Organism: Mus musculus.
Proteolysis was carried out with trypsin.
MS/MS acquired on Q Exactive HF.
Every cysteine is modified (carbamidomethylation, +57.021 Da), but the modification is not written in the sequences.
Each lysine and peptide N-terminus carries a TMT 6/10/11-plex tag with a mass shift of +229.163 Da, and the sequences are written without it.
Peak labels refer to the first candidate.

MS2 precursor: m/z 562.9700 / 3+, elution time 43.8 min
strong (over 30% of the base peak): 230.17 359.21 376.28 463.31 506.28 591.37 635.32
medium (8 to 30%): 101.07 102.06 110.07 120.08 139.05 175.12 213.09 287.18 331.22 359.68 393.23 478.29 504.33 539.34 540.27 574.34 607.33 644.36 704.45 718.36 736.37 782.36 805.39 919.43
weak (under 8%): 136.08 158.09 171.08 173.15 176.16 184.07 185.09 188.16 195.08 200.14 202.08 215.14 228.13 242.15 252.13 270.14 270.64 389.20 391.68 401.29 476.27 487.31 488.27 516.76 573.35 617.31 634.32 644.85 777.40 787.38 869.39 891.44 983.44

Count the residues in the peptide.
It has 10 residues.

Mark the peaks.
101.07 -> Imm-Q, 102.06 -> Imm-E, 120.08 -> Imm-F, 184.07 -> int SN-H2O, 200.14 -> int NL-CO, 202.08 -> int SN, 228.13 -> int NL, 230.17 -> cleaved tag, 242.15 -> int LQ, 287.18 -> y3-H2O++, 331.22 -> a1, 359.21 -> b1, 376.28 -> y1, 463.31 -> y2, 478.29 -> a2, 488.27 -> b2-H2O, 506.28 -> b2, 573.35 -> y3-H2O, 574.34 -> y3-NH3, 591.37 -> y3, 607.33 -> a3, 617.31 -> b3-H2O, 635.32 -> b3, 704.45 -> y4, 718.36 -> b4-CH4SO, 782.36 -> b4, 805.39 -> b5-CH4SO, 869.39 -> b5, 919.43 -> b6-CH4SO, 983.44 -> b6

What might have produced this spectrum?
EFEM[Oxidation]SNLQSK - 0.90

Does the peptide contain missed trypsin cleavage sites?
None were missed.

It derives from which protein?
Myosin-2 (Myh2, G3UW82), residues 1091 to 1100 (shared; other genes: 2).

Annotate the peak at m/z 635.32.
The ion at m/z 635.32 is b3, corresponding to the first 3 residues (EFE), charge 1+.

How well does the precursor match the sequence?
Expected m/z 562.9639; deviation +10.7 ppm.